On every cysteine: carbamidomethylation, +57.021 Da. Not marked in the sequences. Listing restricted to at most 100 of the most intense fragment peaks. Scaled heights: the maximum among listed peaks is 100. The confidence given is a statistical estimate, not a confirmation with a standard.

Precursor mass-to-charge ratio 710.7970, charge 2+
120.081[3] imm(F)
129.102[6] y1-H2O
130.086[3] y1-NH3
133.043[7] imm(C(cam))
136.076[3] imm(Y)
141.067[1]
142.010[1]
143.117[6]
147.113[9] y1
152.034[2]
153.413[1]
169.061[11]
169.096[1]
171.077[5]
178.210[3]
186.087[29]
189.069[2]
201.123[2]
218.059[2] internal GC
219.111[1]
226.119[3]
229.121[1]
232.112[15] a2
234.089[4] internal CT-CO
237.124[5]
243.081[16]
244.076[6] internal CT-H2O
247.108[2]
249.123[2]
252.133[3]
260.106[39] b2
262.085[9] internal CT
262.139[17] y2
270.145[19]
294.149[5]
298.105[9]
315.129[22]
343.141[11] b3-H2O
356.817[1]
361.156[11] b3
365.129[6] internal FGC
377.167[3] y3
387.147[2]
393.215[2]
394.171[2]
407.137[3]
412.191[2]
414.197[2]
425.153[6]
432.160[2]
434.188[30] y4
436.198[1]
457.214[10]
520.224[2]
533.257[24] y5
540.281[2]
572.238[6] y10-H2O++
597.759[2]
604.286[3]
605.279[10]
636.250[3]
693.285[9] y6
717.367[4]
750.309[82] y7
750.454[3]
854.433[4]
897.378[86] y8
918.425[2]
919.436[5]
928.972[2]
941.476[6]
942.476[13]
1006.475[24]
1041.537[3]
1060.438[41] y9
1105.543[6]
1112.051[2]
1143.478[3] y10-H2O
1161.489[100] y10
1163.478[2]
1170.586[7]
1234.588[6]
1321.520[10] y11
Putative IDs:
1. VCTYFGCVGDDK | very high, 99%
Chemical formula: C60H89N15O21S2
Calculated mass: 1419.5799 Da
Explained intensity: 65%
Cleavages seen: 11 of 11
Neutral mass: 1419.579 Da

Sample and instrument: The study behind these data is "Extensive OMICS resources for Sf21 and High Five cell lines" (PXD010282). Species listed for the study: Spodoptera frugiperda and Trichoplusia ni. The sample: strain: High Five; material: cells; extract: tryptic peptides, high pH reversed-phase prefractionated; method: MaxQuant Andromeda peak list, HCD FTMS. Cleavage enzyme: trypsin. Processing: isotope clusters collapsed and converted to charge 1; other peaks left as measured.